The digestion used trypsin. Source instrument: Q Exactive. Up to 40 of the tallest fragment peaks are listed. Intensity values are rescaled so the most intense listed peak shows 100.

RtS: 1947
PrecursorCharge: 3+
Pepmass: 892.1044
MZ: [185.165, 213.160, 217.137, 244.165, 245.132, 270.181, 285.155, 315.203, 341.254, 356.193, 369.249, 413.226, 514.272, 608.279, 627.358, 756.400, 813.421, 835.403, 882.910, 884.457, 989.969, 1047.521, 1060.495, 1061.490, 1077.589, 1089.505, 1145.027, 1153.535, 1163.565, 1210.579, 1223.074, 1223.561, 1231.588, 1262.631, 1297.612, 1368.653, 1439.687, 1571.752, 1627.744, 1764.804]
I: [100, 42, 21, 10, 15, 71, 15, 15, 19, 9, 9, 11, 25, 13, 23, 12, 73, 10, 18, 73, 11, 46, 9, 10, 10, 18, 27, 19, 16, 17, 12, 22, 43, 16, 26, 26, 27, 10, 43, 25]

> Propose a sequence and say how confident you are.
1) VIGVQAENVHGMAASYYAGEITTHR | 99%

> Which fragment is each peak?
- 185.17: a2
- 213.16: b2
- 270.18: b3
- 285.16: GVQ internal
- 341.25: a4
- 356.19: GVQA internal
- 369.25: b4
- 413.23: y3
- 514.27: y4
- 627.36: y5
- 756.40: y6
- 813.42: y7
- 882.91: y16^2
- 884.46: y8
- 1047.52: y9
- 1089.51: y20^2
- 1145.03: y21-NH3^2
- 1153.54: y21^2
- 1210.58: y10
- 1223.07: y23-NH3^2
- 1231.59: y23^2
- 1297.61: y11
- 1368.65: y12
- 1439.69: y13
- 1627.74: y15
- 1764.80: y16

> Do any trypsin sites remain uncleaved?
Missed sites: 0.

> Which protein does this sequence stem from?
L-threonine dehydratase catabolic TdcB (tdcB, A0A2T9QB10), residues 205 to 229.

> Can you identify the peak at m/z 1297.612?
Assignment for m/z 1297.612: y11, i.e. the last 11 residues (SYYAGEITTHR), charge 1+.

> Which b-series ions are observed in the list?
b2, b3 and b4.